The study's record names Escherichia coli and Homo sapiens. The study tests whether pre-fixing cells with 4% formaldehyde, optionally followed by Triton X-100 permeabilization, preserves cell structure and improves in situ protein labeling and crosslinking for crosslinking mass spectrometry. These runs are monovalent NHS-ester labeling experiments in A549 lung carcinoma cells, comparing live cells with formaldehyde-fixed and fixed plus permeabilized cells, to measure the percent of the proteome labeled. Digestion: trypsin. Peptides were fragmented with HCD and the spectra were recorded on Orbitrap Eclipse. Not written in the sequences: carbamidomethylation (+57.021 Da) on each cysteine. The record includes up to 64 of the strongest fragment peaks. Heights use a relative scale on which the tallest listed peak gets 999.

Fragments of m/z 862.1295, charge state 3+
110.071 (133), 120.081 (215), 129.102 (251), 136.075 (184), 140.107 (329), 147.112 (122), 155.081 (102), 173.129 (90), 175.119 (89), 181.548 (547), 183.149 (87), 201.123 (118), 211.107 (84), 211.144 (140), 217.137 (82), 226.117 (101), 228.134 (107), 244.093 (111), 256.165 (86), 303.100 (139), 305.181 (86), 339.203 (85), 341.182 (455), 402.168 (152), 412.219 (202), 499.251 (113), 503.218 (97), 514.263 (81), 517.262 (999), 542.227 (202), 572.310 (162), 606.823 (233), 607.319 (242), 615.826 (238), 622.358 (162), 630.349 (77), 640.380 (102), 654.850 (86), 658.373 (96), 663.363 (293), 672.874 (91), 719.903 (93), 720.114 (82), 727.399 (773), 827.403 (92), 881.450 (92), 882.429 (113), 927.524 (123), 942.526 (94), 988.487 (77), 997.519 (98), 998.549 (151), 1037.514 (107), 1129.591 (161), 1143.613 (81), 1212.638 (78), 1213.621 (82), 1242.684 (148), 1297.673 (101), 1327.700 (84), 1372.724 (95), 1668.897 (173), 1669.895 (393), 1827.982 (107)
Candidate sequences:
#1 [-17.0265]-QAAQKLEQFVSILM[+15.9949]ASIPLPDKAS [fairly high]
Modifications: cyclisation to pyroglutamate on the N-terminus and oxidation on M14; Calculated mass: 2583.3618 Da; Precursor error: +1.9 ppm; Explained intensity: 38%; Backbone bonds with an ion: 8 of 23; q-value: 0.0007; Protein match: Purine nucleoside phosphorylase (PNP, P00491); Protein positions: 266-289; Species: Homo sapiens; Neutral mass: 2583.367 Da
Assignments: y3 (305.181); y5 (517.262); y6 (630.349); y7 (727.399); y9 (927.524); y10 (998.549); b9++ (514.263); b11 (1213.621); b11++ (607.319); y5-H2O (499.251); b12-H2O++ (654.850); a2 (155.081); a3 (226.117); PDK internal (341.182); PDKA internal (412.219); PLPDKA internal (622.358); F immonium (120.081)